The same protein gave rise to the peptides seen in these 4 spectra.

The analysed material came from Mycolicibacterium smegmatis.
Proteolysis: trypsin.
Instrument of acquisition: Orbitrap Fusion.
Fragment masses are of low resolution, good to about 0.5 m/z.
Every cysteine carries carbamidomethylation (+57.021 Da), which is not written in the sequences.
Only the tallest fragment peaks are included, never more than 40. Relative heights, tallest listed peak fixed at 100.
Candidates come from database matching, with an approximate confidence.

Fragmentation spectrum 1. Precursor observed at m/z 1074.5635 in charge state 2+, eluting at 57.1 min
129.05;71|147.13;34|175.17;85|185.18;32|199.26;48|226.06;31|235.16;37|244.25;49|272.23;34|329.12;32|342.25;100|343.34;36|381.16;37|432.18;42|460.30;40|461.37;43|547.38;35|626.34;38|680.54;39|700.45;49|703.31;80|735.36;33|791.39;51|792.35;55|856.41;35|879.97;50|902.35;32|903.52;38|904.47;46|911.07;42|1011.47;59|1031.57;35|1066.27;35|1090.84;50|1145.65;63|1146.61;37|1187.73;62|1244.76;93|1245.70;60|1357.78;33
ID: LLDFSSQLVNTNIGHQHPK - 99%
Matched peaks: 147.13 [y1] | 244.25 [y2] | 381.16 [y3] | 703.31 [y6] | 1031.57 [y9] | 1145.65 [y10] | 1244.76 [y11] | 1357.78 [y12] | 342.25 [b3] | 791.39 [b7] | 904.47 [b8] | 129.05 [y1-H2O] | 199.26 [a2] | 1146.61 [y10 isotope] | 1245.70 [y11 isotope]

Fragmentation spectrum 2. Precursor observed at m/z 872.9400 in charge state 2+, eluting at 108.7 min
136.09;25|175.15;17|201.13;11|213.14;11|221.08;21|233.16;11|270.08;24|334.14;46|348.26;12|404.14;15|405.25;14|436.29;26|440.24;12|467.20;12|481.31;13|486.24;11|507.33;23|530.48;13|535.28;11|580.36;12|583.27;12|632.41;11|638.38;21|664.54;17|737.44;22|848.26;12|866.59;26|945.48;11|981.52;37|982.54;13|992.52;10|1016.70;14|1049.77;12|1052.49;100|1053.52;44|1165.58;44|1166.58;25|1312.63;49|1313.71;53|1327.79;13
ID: YGIVFIADEVMAGFGR - 99%
Matched peaks: 175.15 [y1] | 436.29 [y4] | 507.33 [y5] | 638.38 [y6] | 737.44 [y7] | 866.59 [y8] | 981.52 [y9] | 1052.49 [y10] | 1165.58 [y11] | 583.27 [y11^2+] | 1312.63 [y12] | 221.08 [b2] | 334.14 [b3] | 580.36 [b5] | 982.54 [y9 isotope] | 1053.52 [y10 isotope] | 1166.58 [y11 isotope]

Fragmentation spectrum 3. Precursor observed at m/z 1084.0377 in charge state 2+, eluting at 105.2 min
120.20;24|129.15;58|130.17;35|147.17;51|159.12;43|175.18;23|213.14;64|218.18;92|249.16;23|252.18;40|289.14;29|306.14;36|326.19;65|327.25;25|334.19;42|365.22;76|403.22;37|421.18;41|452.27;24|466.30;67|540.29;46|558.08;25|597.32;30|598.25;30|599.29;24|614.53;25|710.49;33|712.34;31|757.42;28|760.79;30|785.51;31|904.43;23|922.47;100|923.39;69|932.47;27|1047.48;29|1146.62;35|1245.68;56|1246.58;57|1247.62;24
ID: WFSINHFDVVPDLMTFAK - 99%
Matched peaks: 147.17 [y1] | 218.18 [y2] | 365.22 [y3] | 466.30 [y4] | 597.32 [y5] | 710.49 [y6] | 922.47 [y8] | 760.79 [y13^2+] | 334.19 [b2] | 421.18 [b3] | 785.51 [b6] | 932.47 [b7] | 1047.48 [b8] | 1146.62 [b9] | 1245.68 [b10] | 129.15 [y1-H2O] | 403.22 [b3-H2O] | 614.53 [b10-H2O^2+] | 306.14 [a2] | 757.42 [a6] | 904.43 [a7] | 120.20 [imm. F] | 923.39 [y8 isotope]

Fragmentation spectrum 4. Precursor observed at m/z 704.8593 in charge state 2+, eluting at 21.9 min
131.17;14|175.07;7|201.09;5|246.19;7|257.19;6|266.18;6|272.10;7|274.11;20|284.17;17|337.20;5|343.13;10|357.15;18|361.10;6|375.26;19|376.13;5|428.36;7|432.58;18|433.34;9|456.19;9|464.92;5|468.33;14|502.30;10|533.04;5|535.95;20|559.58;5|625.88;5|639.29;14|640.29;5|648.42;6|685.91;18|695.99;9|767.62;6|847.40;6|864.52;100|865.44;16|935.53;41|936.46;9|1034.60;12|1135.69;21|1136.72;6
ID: LCTVAPQHANAAR - 99%
Matched peaks: 175.07 [y1] | 502.30 [y5] | 639.29 [y6] | 864.52 [y8] | 935.53 [y9] | 468.33 [y9^2+] | 1034.60 [y10] | 1135.69 [y11] | 648.42 [y12^2+] | 274.11 [b2] | 375.26 [b3] | 847.40 [y8-NH3] | 257.19 [b2-NH3] | 357.15 [b3-H2O] | 456.19 [b4-H2O] | 695.99 [precursor-H2O^2+] | 376.13 [b3 isotope] | 640.29 [y6 isotope] | 865.44 [y8 isotope] | 936.46 [y9 isotope] | 1136.72 [y11 isotope]

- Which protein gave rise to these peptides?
  Adenosylmethionine--8-amino-7-oxononanoate transaminase (MSMEG_2450, A0QV52).

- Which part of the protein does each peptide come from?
  LLDFSSQLVNTNIGHQHPK (65-83), LCTVAPQHANAAR (95-107), YGIVFIADEVMAGFGR (257-272), WFSINHFDVVPDLMTFAK (276-293).

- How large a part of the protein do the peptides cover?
  A total of 66 of 461 residues (14%).